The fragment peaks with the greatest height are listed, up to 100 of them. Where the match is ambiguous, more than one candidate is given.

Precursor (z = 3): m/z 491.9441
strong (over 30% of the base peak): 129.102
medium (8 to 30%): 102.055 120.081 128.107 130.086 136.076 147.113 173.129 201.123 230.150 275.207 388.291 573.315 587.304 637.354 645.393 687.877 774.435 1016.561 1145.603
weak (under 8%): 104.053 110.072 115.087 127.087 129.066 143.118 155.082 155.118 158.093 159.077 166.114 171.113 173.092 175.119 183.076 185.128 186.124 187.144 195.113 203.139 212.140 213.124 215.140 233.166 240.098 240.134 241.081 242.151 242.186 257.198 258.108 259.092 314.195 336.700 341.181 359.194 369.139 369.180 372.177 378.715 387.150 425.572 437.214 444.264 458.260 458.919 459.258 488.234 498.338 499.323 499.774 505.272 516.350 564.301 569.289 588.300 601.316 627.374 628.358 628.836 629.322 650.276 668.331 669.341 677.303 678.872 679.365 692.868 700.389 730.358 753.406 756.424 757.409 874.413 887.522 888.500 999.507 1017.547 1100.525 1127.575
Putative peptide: VTKEEIEEQLKK, probability 0.99
Chemical formula: C64H112N16O23
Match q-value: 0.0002
Source protein: Trigger factor (tig, B0MBM3)
Location: 133-144
Organism: Anaerostipes caccae
Observed mass: 1472.810 Da
Stretches of unproven order: none
Explained peaks:
imm(E)	102.055
y1-18	129.102
y1-17	130.086
y1	147.113
a2	173.129
b2	201.123
TK-18 internal	212.140
TK internal	230.150
EQ-18 internal	240.098
EE-18 internal	241.081
QL internal	242.151
LK internal	242.186
y2-18	257.198
EQ internal	258.108
EE internal	259.092
y2	275.207
y5-18(2+)	314.195
TKE-18 internal	341.181
TKE internal	359.194
EEQ-18 internal	369.139
EEI internal	372.177
y6-18(2+)	378.715
EEQ internal	387.150
y3	388.291
y7(2+)	444.264
b4	458.260
y11(3+)	458.919
y11(3+) isotope	459.258
TKEE internal	488.234
y4-18	498.338
y4-17	499.323
y8-18(2+)	499.774
y4	516.350
y9-18(2+)	564.301
b5-18	569.289
b5	587.304
y10-17(2+)	628.836
y10(2+)	637.354
y5	645.393
y11-18(2+)	678.872
y11-17(2+)	679.365
y11(2+)	687.877
b6	700.389
y6-18	756.424
y6-17	757.409
y6	774.435
y7	887.522
y8	1016.561
y9	1145.603

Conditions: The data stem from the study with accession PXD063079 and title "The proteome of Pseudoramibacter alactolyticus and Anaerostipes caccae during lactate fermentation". Organisms in this study: Anaerostipes caccae and Pseudoramibacter alactolyticus. Experimental condition: material: cells; time: mid-exponential phase. The protease used was trypsin. Instrument: Q Exactive, HCD.